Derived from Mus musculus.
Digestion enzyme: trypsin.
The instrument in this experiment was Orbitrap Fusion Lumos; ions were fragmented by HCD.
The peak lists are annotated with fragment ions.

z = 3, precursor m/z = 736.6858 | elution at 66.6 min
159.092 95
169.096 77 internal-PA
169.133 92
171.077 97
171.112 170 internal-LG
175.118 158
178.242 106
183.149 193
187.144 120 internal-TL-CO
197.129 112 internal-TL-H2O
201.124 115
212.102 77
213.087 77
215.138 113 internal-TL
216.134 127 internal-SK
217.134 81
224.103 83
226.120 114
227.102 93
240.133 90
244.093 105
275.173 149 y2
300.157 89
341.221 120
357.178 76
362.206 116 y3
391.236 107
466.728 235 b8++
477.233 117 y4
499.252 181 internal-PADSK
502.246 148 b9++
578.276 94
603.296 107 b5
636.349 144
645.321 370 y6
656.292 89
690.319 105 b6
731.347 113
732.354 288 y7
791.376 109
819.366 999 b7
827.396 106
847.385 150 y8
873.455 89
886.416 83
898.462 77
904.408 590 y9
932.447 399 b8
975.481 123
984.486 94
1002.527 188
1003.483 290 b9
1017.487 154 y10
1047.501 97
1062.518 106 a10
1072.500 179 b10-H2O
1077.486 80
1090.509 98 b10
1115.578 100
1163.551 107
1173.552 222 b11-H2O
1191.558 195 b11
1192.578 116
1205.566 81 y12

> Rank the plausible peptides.
DRPSFSEIASTLGDSPADSKQ
Match probability: 0.99

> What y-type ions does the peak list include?
y2, y3, y4, y6, y7, y8, y9, y10 and y12.

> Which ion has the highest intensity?
The ion b7 gives the peak at m/z 819.366; it corresponds to the first 7 residues (DRPSFSE), charge 1+.

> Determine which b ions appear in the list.
b5, b6, b7, b8, b9, b10 and b11.

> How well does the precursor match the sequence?
Calculated m/z 736.6853 implies an error of +0.6 ppm.